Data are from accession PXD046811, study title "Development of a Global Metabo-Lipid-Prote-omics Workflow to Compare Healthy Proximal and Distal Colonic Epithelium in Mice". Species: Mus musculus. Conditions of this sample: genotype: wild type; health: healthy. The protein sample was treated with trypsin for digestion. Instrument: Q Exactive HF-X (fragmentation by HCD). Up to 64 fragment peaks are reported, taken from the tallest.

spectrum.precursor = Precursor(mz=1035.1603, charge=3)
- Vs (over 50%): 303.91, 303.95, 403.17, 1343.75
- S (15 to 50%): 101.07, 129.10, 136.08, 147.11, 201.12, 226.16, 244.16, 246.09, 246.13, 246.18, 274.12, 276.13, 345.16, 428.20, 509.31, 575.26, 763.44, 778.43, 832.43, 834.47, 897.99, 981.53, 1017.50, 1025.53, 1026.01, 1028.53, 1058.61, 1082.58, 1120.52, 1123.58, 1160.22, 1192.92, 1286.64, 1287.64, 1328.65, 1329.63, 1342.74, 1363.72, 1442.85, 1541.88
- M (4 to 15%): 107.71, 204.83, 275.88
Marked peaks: immonium Q 101.07 | y1-H2O 129.10 | immonium Y 136.08 | y1 147.11 | a2 246.13 | y2 246.18 | b2 274.12 | b3 403.17 | y6 763.44 | y7 834.47 | y8 981.53 | y9 1082.58 | b12 1286.64 | y11 1328.65
Rank 1: C[Carbamidomethyl]LELGAASAHYIAGTMEDMTFAEQFIVK
Posterior probability: 0.90
Modifications: carbamidomethylation on C1
Molecular formula: C137H211N33O43S3
Precursor mass error: +2.9 ppm
Explained intensity: 31%
Protein: 11-beta-hydroxysteroid dehydrogenase 1 (Hsd11b1, P50172)
Species: Mus musculus